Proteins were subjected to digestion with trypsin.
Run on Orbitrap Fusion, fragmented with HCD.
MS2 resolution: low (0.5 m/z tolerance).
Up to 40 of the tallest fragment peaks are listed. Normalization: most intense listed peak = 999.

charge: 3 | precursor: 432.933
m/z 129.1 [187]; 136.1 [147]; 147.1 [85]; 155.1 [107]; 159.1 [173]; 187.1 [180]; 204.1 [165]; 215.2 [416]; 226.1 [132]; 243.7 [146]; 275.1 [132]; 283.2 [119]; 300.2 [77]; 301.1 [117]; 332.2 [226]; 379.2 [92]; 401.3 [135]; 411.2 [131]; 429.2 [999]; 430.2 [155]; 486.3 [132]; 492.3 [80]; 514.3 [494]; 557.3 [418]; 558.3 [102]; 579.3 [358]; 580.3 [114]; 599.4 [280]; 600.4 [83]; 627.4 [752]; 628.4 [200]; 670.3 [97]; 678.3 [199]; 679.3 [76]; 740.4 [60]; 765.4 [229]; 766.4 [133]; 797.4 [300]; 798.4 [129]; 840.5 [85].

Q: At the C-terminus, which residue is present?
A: Lysine, i.e. K.

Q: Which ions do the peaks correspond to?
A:
147.1  y1
204.1  y2
275.1  y3
332.2  y4
429.2  y5
215.2  y5++
557.3  y7
670.3  y8
401.3  b3
514.3  b4
627.4  b5
740.4  b6
797.4  b7
129.1  y1-H2O
411.2  y5-H2O
486.3  a4
599.4  a5
430.2  y5 M+1
558.3  y7 M+1
628.4  b5 M+1
798.4  b7 M+1

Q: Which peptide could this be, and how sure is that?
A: MRIILLGAPGAGK - 99%

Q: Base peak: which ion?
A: That peak, m/z 429.2, is y5: the last 5 residues (PGAGK), charge 1+.

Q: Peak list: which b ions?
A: b3, b4, b5, b6 and b7.